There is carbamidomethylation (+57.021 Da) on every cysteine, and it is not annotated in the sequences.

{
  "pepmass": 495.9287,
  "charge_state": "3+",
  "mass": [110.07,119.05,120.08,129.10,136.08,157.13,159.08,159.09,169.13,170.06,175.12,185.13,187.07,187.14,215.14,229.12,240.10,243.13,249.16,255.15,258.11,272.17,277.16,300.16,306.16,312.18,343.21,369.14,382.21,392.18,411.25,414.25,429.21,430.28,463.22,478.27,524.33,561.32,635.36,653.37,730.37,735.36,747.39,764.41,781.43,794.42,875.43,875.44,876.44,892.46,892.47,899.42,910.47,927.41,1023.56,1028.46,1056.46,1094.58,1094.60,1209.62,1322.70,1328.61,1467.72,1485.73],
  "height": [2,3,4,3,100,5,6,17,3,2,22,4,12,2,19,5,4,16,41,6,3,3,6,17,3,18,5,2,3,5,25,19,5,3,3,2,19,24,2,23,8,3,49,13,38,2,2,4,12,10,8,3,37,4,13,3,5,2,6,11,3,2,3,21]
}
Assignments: 110.07 is immonium H | 136.08 is immonium Y | 157.13 is int(AL-CO) | 159.08 is int(DA-CO) | 175.12 is y1 | 185.13 is int(AL) | 187.07 is int(DA) | 215.14 is int(LE-CO) | 229.12 is int(LD) | 240.10 is int(EQ-H2O) | 243.13 is int(LE) | 249.16 is a2 | 258.11 is int(EQ) | 277.16 is b2 | 300.16 is int(LDA) | 312.18 is y2 | 382.21 is y6-H2O²⁺ | 392.18 is b3 | 411.25 is y3 | 463.22 is b4 | 524.33 is y4 | 635.36 is y5-H2O | 653.37 is y5 | 764.41 is y6-NH3 | 781.43 is y6 | 892.47 is y7-H2O | 910.47 is y7 | 1023.56 is y8 | 1094.60 is y9 | 1209.62 is y10 | 1322.70 is y11
Best match: YLDALEQEIVHR
How sure: 99%
Modified residues: none | Explained intensity: 67% | Bonds covered: 11 of 11 | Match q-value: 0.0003 | Precursor neutral mass: 1484.764 Da

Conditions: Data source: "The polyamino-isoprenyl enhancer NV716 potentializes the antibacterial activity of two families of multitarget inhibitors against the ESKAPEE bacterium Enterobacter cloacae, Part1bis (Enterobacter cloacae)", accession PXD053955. Organism of origin: Enterobacter cloacae. The sample: strain: ATCC 23355; material: cell lysate; extract: streptavidin enrichment of click-labelled proteins. enzyme=trypsin. Instrument | Q Exactive Plus. Fragment m/z values are singly charged equivalents where a charge could be assigned, and as recorded otherwise.